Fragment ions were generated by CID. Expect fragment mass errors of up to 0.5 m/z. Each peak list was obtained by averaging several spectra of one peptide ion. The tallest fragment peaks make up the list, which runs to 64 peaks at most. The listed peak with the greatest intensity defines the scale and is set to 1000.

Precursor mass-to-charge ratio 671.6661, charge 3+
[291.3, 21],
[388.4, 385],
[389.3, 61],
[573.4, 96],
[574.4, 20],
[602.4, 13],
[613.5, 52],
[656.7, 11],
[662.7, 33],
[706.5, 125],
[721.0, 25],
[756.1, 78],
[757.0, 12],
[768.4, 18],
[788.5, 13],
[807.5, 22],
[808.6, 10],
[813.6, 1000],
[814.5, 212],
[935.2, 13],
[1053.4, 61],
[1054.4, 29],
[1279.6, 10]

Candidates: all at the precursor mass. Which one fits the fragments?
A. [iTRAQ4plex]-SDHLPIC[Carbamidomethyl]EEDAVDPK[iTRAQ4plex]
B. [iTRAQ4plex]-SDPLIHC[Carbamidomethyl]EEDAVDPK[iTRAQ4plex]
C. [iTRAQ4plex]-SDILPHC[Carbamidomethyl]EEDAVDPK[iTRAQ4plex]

C; [iTRAQ4plex]-SDILPHC[Carbamidomethyl]EEDAVDPK[iTRAQ4plex]. b and y ions with a match: 9 for A, 9 for B and 11 for C.

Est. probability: 99%
Annotation:
* 291.3 = y(1)
* 388.4 = y(2)
* 389.3 = y(2) isotope
* 573.4 = b(4)
* 574.4 = b(4) isotope
* 613.5 = b(9)++
* 706.5 = b(11)++
* 721.0 = y(11)++
* 756.1 = b(12)++
* 788.5 = y(6)
* 807.5 = b(6)
* 808.6 = b(6) isotope
* 813.6 = b(13)++